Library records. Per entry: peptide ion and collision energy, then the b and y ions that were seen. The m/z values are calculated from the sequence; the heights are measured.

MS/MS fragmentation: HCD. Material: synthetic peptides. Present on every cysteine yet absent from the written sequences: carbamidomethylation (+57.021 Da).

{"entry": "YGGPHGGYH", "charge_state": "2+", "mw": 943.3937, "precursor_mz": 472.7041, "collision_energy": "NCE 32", "peak_mz": [156.077,221.092,278.114,285.625,319.140,334.151,362.662,376.162,391.172,433.183,512.225,569.247,570.242,626.268,667.295,724.316,781.338,789.331], "rel": [1.000,0.190,0.090,0.290,0.040,0.340,0.530,0.070,0.920,0.550,0.160,0.090,0.260,0.240,0.120,0.120,0.360,0.290], "annotation": ["y1","b2","b3","y5²⁺","y2","y6²⁺","y7²⁺","y3","y8²⁺","y4","b5","b6","y5","b7","y6","y7","y8","b8"]}

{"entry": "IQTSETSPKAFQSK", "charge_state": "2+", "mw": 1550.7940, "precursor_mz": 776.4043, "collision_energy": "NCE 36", "peak_mz": [147.113,234.145,242.150,343.198,362.203,403.232,446.748,497.272,509.272,561.793,580.309,605.309,655.833,708.404,719.862,805.457,892.489,993.536,1043.537,1122.579,1209.611,1310.659], "rel": [0.160,0.360,1.000,0.190,0.140,0.020,0.030,0.030,0.290,0.020,0.420,0.100,0.130,0.090,0.020,0.890,0.350,0.360,0.020,0.140,0.320,0.530], "annotation": ["y1","y2","b2","b3","y3","y7²⁺","y8²⁺","y9²⁺","y4","y10²⁺","y5","y11²⁺","y12²⁺","y6","y13²⁺","y7","y8","y9","b10","y10","y11","y12"]}

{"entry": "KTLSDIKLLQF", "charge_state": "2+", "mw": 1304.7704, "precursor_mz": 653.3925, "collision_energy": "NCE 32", "peak_mz": [166.086,230.150,294.145,343.234,407.229,430.266,450.282,506.824,520.313,545.293,570.853,648.408,658.377,761.492,786.472,876.519,899.556,963.551,1012.640,1076.635,1140.699,1177.683], "rel": [0.412,0.353,0.588,0.176,0.147,0.059,0.176,0.206,0.059,0.471,0.206,0.471,1.000,0.323,0.382,0.176,0.500,0.471,0.853,0.500,0.029,0.353], "annotation": ["y1","b2","y2","b3","y3","b4","b8²⁺","b9²⁺","y4","b5","b10²⁺","y5","b6","y6","b7","y7","b8","y8","b9","y9","b10","y10"]}

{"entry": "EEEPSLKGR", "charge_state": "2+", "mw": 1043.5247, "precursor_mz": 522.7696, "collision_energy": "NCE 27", "peak_mz": [175.119,232.140,259.092,329.206,360.235,388.135,393.727,458.248,473.319,560.352,657.404,685.304,786.447], "rel": [0.030,0.136,0.242,0.545,0.121,0.136,0.273,0.121,0.061,0.091,1.000,0.015,0.212], "annotation": ["y1","y2","b2","y6²⁺","y3","b3","y7²⁺","y8²⁺","y4","y5","y6","b6","y7"]}

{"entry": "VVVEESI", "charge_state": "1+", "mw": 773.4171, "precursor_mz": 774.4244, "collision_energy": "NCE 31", "peak_mz": [132.102,199.144,219.134,298.213,348.177,427.255,477.219,556.298,576.288,643.330], "rel": [0.120,1.000,0.320,0.410,0.090,0.310,0.060,0.110,0.070,0.050], "annotation": ["y1","b2","y2","b3","y3","b4","y4","b5","y5","b6"]}

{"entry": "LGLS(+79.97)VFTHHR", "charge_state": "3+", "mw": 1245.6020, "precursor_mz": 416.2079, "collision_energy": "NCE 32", "peak_mz": [171.113,175.119,225.122,275.646,312.178,349.180,398.714,449.237,482.213,550.284,567.266,697.353,796.421,963.420], "rel": [0.160,0.470,0.090,0.090,0.440,0.230,0.130,0.400,0.030,0.670,0.030,1.000,0.340,0.020], "annotation": ["b2","y1","y3²⁺","y4²⁺","y2","y5²⁺","y6²⁺","y3","y7²⁺","y4","y9²⁺","y5","y6","y7"]}

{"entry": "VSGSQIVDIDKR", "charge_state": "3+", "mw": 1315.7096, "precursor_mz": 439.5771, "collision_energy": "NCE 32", "peak_mz": [175.119,187.108,266.166,303.214,323.680,373.214,418.241,429.756,459.220,493.785,531.325,537.301,565.812,572.304,609.328,646.352,745.420,858.504,986.563], "rel": [0.180,0.130,0.010,0.920,0.020,0.050,0.130,0.030,0.050,0.030,0.240,0.060,0.090,0.040,0.200,0.640,1.000,0.510,0.030], "annotation": ["y1","b2","y4²⁺","y2","y5²⁺","y6²⁺","y3","y7²⁺","b5","y8²⁺","y4","y9²⁺","y10²⁺","b6","y11²⁺","y5","y6","y7","y8"]}

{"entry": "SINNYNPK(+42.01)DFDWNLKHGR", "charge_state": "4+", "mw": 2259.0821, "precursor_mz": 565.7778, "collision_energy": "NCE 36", "peak_mz": [175.119,201.123,232.140,369.199,455.754,497.294,513.267,518.932,586.802,592.273,610.378,644.315,724.421,729.368,777.894,910.501,1025.528,1172.596,1287.623], "rel": [0.350,0.890,0.380,1.000,0.170,0.670,0.230,0.770,0.290,0.150,0.300,0.430,0.520,0.380,0.870,0.350,0.360,0.140,0.120], "annotation": ["y1","b2","y2","y3","y7²⁺","y4","y8²⁺","y12³⁺","y9²⁺","b5","y5","y10²⁺","y6","y11²⁺","y12²⁺","y7","y8","y9","y10"]}